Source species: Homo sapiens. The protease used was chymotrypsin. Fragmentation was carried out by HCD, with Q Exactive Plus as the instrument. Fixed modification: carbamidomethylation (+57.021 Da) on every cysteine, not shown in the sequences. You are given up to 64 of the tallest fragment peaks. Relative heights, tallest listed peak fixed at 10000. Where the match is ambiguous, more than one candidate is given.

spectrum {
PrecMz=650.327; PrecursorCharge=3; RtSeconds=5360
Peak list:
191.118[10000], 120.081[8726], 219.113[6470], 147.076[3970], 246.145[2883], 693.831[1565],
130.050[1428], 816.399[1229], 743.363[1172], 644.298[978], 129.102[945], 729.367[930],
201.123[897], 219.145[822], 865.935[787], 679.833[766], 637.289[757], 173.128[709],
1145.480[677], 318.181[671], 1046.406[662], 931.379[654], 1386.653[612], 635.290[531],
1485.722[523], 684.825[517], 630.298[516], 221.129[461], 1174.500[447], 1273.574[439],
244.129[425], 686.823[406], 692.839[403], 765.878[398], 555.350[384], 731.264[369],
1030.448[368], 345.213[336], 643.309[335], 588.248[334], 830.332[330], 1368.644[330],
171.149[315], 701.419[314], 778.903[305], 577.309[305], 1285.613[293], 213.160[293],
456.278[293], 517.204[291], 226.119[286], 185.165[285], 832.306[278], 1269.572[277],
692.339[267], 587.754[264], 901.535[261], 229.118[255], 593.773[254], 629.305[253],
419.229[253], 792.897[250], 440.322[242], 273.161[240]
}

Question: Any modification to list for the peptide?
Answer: No, there is none to report.

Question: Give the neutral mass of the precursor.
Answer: 1947.959 Da; that is (m/z − 1.00728) times 3.

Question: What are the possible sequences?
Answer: AFVTFDDHDTVDKIVVQ
Confidence: 99%

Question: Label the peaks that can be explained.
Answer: a2 (191.12) | imm F (120.08) | b2 (219.11) | y1 (147.08) | y2 (246.15) | y1-NH3 (130.05) | y14 2+ (816.40) | internal-VT (201.12) | y15 2+ (865.94) | internal-VT-CO (173.13) | b3 (318.18) | internal-DK (244.13) | y12 2+ isotope (692.84) | y13 2+ (765.88) | y3 (345.21) | y6 (701.42) | y10 2+ (577.31) | internal-IV (213.16) | internal-VDKI (456.28) | internal-IV-CO (185.17) | y12 2+ (692.34) | y8 (901.54) | y2-NH3 (229.12) | b4 (419.23) | internal-KIVV (440.32)